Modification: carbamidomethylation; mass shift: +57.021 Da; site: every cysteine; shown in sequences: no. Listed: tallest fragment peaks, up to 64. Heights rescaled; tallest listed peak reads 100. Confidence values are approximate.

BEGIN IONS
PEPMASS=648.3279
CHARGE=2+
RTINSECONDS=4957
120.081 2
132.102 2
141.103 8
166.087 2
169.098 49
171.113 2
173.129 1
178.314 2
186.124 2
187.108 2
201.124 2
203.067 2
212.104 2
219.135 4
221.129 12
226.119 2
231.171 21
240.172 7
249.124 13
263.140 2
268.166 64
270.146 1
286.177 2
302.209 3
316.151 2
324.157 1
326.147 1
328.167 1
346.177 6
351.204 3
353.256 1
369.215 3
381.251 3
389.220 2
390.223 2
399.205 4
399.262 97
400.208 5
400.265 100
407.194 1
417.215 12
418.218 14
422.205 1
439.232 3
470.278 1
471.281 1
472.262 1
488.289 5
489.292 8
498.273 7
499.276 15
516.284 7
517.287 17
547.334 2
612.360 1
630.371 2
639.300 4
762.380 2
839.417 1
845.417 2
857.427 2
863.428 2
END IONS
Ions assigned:
- y1, 132.102
- y2-H2O, 201.124
- b2, 212.104
- y2, 219.135
- y3-H2O, 316.151
- b3, 326.147
- b4-NH3, 422.205
- b4, 439.232
- b7, 762.380
- y8-H2O, 839.417
- b8-H2O, 845.417
- y8, 857.427
- b8, 863.428
Match: NPNLPPETVDSL (probable)
Chemical formula: C56H90N14O21 | Calculated monoisotopic mass: 1294.6405 Da | Protein: Apolipoprotein D (APOD, P05090) | Organism: Homo sapiens | Observed mass: 1294.641 Da | Cleavage: one end was not made by the enzyme | Order taken from the database: N1-P2, P5-E7, V9-D10

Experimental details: The sample was taken from Homo sapiens. The sample: method: Orbitrap Fusion Lumos, chymotrypsin digest, EThcD. Digestion of the proteins employed chymotrypsin. The fragments were produced by HCD.